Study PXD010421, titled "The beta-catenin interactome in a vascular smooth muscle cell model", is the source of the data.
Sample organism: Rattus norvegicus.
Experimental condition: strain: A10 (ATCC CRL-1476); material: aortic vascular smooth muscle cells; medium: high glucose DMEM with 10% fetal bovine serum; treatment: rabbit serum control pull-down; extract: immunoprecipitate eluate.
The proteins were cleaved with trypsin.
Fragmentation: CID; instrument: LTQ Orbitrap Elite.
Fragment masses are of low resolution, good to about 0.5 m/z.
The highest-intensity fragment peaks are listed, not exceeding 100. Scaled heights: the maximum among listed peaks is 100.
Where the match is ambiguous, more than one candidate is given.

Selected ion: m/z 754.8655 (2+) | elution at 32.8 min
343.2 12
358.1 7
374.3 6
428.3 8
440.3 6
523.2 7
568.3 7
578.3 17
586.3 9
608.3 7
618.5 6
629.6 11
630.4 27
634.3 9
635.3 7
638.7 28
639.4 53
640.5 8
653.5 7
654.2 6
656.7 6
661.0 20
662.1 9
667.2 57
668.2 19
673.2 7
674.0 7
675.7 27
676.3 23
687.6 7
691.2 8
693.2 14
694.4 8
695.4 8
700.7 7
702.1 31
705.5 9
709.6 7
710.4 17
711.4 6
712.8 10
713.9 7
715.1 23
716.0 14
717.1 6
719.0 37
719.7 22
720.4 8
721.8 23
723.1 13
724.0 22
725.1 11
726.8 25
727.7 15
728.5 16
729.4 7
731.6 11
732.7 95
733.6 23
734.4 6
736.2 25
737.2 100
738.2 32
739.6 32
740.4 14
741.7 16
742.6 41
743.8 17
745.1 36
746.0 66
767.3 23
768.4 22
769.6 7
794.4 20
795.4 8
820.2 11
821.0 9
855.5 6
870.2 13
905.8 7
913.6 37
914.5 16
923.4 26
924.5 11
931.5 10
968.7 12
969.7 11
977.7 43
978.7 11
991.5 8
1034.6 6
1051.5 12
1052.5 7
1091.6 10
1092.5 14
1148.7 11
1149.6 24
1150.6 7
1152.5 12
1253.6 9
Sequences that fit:
1) (cam)-TPTTQETDGFQVK	70%
2) something unlisted	30%
Measured neutral mass: 1507.716 Da
Fragment annotation: 746.0 parent-H2O(2+), 923.4 y8, 715.1 b6, 794.4 y7, 578.3 y5, 693.2 y6, 716.0 b6 iso1, 1152.5 y10, 1051.5 y9, 924.5 y8 iso1, 931.5 b8, 586.3 b5, 1253.6 y11, 795.4 y7 iso1, 694.4 y6 iso1, 1052.5 y9 iso1, 568.3 b5-H2O, 1034.6 y9-NH3, 440.3 b4-H2O, 374.3 y3